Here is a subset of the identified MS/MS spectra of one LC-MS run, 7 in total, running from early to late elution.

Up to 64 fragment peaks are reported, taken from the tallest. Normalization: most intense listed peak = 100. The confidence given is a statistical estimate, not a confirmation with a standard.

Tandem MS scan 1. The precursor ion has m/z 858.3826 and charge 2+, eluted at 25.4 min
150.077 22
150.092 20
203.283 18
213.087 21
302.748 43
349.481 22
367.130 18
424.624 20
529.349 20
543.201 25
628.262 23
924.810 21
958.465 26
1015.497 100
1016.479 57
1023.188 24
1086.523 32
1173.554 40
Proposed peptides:
* DPDGGTSAGGGGGGTAQTPR: fairly confident
Chemical formula: C66H106N24O30
Theoretical neutral mass: 1714.7507 Da
Protein's organism: Chlamydomonas reinhardtii
Annotation:
150.077 22 unassigned
150.092 20 unassigned
203.283 18 unassigned
213.087 21 b2
302.748 43 unassigned
349.481 22 unassigned
367.130 18 unassigned
424.624 20 unassigned
529.349 20 unassigned
543.201 25 b6
628.262 23 unassigned
924.810 21 unassigned
958.465 26 y11
1015.497 100 unassigned
1016.479 57 unassigned
1023.188 24 unassigned
1086.523 32 y13
1173.554 40 y14

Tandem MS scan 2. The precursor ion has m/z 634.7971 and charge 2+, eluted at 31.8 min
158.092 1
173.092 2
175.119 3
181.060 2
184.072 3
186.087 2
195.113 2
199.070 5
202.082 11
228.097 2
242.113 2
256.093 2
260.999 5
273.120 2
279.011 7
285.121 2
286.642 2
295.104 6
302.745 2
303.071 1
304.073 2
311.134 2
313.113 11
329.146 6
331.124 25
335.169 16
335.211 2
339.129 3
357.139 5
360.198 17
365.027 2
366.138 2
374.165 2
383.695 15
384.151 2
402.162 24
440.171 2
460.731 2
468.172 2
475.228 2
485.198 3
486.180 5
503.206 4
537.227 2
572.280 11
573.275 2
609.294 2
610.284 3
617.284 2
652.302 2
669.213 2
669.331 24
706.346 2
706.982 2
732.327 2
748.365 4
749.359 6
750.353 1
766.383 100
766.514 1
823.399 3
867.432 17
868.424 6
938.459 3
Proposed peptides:
* (+42.01)-SSNATPPPDANR: confident
Chemical formula: C51H81N17O21
Theoretical neutral mass: 1267.5793 Da
Protein's organism: Chlamydomonas reinhardtii
Annotation:
158.092 1 y1-NH3
173.092 2 internal-AT
175.119 3 y1
181.060 2 unassigned
184.072 3 internal-SN-H2O
186.087 2 internal-NA
195.113 2 internal-PP
199.070 5 b2-H2O
202.082 11 internal-SN
228.097 2 unassigned
242.113 2 unassigned
256.093 2 unassigned
260.999 5 unassigned
273.120 2 internal-SNA
279.011 7 unassigned
285.121 2 unassigned
286.642 2 unassigned
295.104 6 unassigned
302.745 2 unassigned
303.071 1 unassigned
304.073 2 unassigned
311.134 2 unassigned
313.113 11 b3-H2O
329.146 6 unassigned
331.124 25 b3
335.169 16 y6²⁺
335.211 2 unassigned
339.129 3 unassigned
357.139 5 unassigned
360.198 17 y3
365.027 2 unassigned
366.138 2 unassigned
374.165 2 a4
383.695 15 y7²⁺
384.151 2 b4-H2O
402.162 24 b4
440.171 2 unassigned
460.731 2 y9-H2O²⁺
468.172 2 unassigned
475.228 2 y4
485.198 3 b5-H2O
486.180 5 b5-NH3
503.206 4 b5
537.227 2 unassigned
572.280 11 y5
573.275 2 unassigned
609.294 2 unassigned
610.284 3 unassigned
617.284 2 unassigned
652.302 2 y6-NH3
669.213 2 unassigned
669.331 24 y6
706.346 2 unassigned
706.982 2 unassigned
732.327 2 unassigned
748.365 4 unassigned
749.359 6 y7-NH3
750.353 1 unassigned
766.383 100 y7
766.514 1 unassigned
823.399 3 unassigned
867.432 17 y8
868.424 6 unassigned
938.459 3 y9

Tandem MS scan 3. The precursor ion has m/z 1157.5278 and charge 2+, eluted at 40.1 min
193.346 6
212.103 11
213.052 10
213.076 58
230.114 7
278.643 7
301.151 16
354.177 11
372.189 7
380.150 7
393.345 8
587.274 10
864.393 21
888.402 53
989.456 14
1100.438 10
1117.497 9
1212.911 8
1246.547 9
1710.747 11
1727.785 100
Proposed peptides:
* ASAAASQPQQQEQTPAEEDTAR: fairly confident
Chemical formula: C92H148N30O40
Theoretical neutral mass: 2313.0469 Da
Protein's organism: Chlamydomonas reinhardtii
Annotation:
193.346 6 unassigned
212.103 11 b3-H2O
213.052 10 unassigned
213.076 58 unassigned
230.114 7 b3
278.643 7 unassigned
301.151 16 b4
354.177 11 b5-H2O
372.189 7 b5
380.150 7 unassigned
393.345 8 unassigned
587.274 10 b7
864.393 21 y15²⁺
888.402 53 y8
989.456 14 y9
1100.438 10 unassigned
1117.497 9 y10
1212.911 8 unassigned
1246.547 9 y11
1710.747 11 y15-NH3
1727.785 100 y15

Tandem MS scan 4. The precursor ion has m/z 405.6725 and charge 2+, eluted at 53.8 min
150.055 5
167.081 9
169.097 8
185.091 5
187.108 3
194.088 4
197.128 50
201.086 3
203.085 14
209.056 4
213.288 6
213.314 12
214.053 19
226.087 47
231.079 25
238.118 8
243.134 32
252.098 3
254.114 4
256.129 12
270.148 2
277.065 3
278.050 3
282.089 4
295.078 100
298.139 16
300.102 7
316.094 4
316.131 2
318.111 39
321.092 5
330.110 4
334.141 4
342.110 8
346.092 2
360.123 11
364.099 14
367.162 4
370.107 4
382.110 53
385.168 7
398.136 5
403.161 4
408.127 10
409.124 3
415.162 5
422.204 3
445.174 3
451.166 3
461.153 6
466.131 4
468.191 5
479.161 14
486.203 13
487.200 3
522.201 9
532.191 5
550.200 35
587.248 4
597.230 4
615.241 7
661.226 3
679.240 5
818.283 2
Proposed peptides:
* M(+15.99)M(+15.99)SPAEI: confident
Chemical formula: C32H55N7O13S2
Theoretical neutral mass: 809.3299 Da
Protein's organism: Chlamydomonas reinhardtii
Annotation:
150.055 5 unassigned
167.081 9 unassigned
169.097 8 unassigned
185.091 5 unassigned
187.108 3 unassigned
194.088 4 unassigned
197.128 50 unassigned
201.086 3 unassigned
203.085 14 unassigned
209.056 4 unassigned
213.288 6 unassigned
213.314 12 unassigned
214.053 19 unassigned
226.087 47 unassigned
231.079 25 b2-CH4SO
238.118 8 internal-SPA-H2O
243.134 32 y2-H2O
252.098 3 unassigned
254.114 4 unassigned
256.129 12 internal-SPA
270.148 2 unassigned
277.065 3 b2-H2O
278.050 3 unassigned
282.089 4 unassigned
295.078 100 b2
298.139 16 internal-PAE
300.102 7 unassigned
316.094 4 unassigned
316.131 2 unassigned
318.111 39 b3-CH4SO
321.092 5 unassigned
330.110 4 unassigned
334.141 4 unassigned
342.110 8 unassigned
346.092 2 unassigned
360.123 11 unassigned
364.099 14 b3-H2O
367.162 4 unassigned
370.107 4 unassigned
382.110 53 b3
385.168 7 internal-SPAE
398.136 5 unassigned
403.161 4 internal-M(+15.99)SPA
408.127 10 unassigned
409.124 3 unassigned
415.162 5 b4-CH4SO
422.204 3 unassigned
445.174 3 unassigned
451.166 3 a4
461.153 6 b4-H2O
466.131 4 unassigned
468.191 5 unassigned
479.161 14 b4
486.203 13 b5-CH4SO
487.200 3 unassigned
522.201 9 a5
532.191 5 b5-H2O
550.200 35 b5
587.248 4 unassigned
597.230 4 unassigned
615.241 7 b6-CH4SO
661.226 3 b6-H2O
679.240 5 b6
818.283 2 unassigned

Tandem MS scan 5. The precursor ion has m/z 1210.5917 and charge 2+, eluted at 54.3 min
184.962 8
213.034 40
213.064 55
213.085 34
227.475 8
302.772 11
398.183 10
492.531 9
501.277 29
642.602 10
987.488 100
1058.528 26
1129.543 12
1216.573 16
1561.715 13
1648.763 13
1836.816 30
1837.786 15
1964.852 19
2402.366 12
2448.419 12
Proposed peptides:
* ILASAGASTSGSSNSAAPSSSQPASAR: fairly confident
Chemical formula: C96H162N32O41
Theoretical neutral mass: 2419.1575 Da
Protein's organism: Chlamydomonas reinhardtii
Annotation:
184.962 8 unassigned
213.034 40 unassigned
213.064 55 unassigned
213.085 34 unassigned
227.475 8 unassigned
302.772 11 unassigned
398.183 10 unassigned
492.531 9 unassigned
501.277 29 y5
642.602 10 unassigned
987.488 100 y10
1058.528 26 y11
1129.543 12 y12
1216.573 16 y13
1561.715 13 y17
1648.763 13 y18
1836.816 30 y20
1837.786 15 unassigned
1964.852 19 y22
2402.366 12 unassigned
2448.419 12 unassigned

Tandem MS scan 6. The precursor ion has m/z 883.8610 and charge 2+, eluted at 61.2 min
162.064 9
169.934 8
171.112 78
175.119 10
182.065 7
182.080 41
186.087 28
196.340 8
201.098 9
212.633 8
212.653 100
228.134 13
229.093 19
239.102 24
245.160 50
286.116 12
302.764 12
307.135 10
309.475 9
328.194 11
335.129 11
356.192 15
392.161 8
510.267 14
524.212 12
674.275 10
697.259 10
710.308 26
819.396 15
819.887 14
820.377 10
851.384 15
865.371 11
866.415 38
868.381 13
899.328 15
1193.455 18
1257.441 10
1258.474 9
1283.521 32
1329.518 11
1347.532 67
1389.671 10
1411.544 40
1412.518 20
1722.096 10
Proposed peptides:
* GLGQPGPGGM(+15.99)GGGGM(+15.99)GGGGGGY: fairly confident
Chemical formula: C70H107N23O27S2
Theoretical neutral mass: 1765.7148 Da
Protein's organism: Chlamydomonas reinhardtii
Annotation:
162.064 9 unassigned
169.934 8 unassigned
171.112 78 b2
175.119 10 unassigned
182.065 7 unassigned
182.080 41 y1
186.087 28 unassigned
196.340 8 unassigned
201.098 9 unassigned
212.633 8 unassigned
212.653 100 unassigned
228.134 13 b3
229.093 19 internal-GGGG
239.102 24 y2
245.160 50 unassigned
286.116 12 unassigned
302.764 12 unassigned
307.135 10 unassigned
309.475 9 unassigned
328.194 11 unassigned
335.129 11 unassigned
356.192 15 b4
392.161 8 unassigned
510.267 14 b6
524.212 12 y7
674.275 10 unassigned
697.259 10 unassigned
710.308 26 unassigned
819.396 15 unassigned
819.887 14 unassigned
820.377 10 unassigned
851.384 15 unassigned
865.371 11 unassigned
866.415 38 unassigned
868.381 13 unassigned
899.328 15 y12
1193.455 18 y16-CH4SO
1257.441 10 y16
1258.474 9 unassigned
1283.521 32 b16-NH3
1329.518 11 unassigned
1347.532 67 y18-CH4SO
1389.671 10 unassigned
1411.544 40 y18
1412.518 20 unassigned
1722.096 10 unassigned

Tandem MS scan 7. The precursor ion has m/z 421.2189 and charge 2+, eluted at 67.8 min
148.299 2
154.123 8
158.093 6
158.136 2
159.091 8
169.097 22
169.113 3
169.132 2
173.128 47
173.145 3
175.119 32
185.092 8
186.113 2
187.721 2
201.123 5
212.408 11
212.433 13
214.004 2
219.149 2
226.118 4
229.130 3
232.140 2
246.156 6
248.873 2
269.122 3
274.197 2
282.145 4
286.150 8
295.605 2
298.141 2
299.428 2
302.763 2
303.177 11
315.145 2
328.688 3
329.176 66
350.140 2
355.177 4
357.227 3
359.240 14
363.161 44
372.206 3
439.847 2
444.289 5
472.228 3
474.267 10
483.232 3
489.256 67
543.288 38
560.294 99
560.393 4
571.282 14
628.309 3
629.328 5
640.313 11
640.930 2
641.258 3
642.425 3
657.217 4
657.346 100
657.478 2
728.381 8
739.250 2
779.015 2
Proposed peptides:
* (+42.01)-AAPAWQR: confident
Chemical formula: C38H56N12O10
Theoretical neutral mass: 840.4242 Da
Protein's organism: Chlamydomonas reinhardtii
Annotation:
148.299 2 unassigned
154.123 8 unassigned
158.093 6 y1-NH3
158.136 2 unassigned
159.091 8 imm(W)
169.097 22 internal-AP
169.113 3 unassigned
169.132 2 unassigned
173.128 47 unassigned
173.145 3 unassigned
175.119 32 y1
185.092 8 b2
186.113 2 unassigned
187.721 2 unassigned
201.123 5 unassigned
212.408 11 unassigned
212.433 13 unassigned
214.004 2 unassigned
219.149 2 unassigned
226.118 4 unassigned
229.130 3 unassigned
232.140 2 unassigned
246.156 6 unassigned
248.873 2 unassigned
269.122 3 unassigned
274.197 2 unassigned
282.145 4 b3
286.150 8 y2-NH3
295.605 2 unassigned
298.141 2 unassigned
299.428 2 unassigned
302.763 2 unassigned
303.177 11 y2
315.145 2 internal-WQ
328.688 3 unassigned
329.176 66 y5²⁺
350.140 2 unassigned
355.177 4 internal-PAW
357.227 3 unassigned
359.240 14 unassigned
363.161 44 unassigned
372.206 3 unassigned
439.847 2 unassigned
444.289 5 unassigned
472.228 3 y3-NH3
474.267 10 unassigned
483.232 3 internal-PAWQ
489.256 67 y3
543.288 38 unassigned
560.294 99 y4
560.393 4 unassigned
571.282 14 unassigned
628.309 3 unassigned
629.328 5 unassigned
640.313 11 y5-NH3
640.930 2 unassigned
641.258 3 unassigned
642.425 3 unassigned
657.217 4 unassigned
657.346 100 y5
657.478 2 unassigned
728.381 8 y6
739.250 2 unassigned
779.015 2 unassigned

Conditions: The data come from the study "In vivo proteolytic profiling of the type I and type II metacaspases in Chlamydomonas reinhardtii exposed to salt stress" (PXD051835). Species sampled: Chlamydomonas reinhardtii. The sample: material: cells; extract: N-terminal peptides enriched by strong cation exchange; mix: wild type (light label) and metacaspase mutant (heavy label). Proteins were digested with trypsin. Run on Q Exactive HF, fragmented with HCD.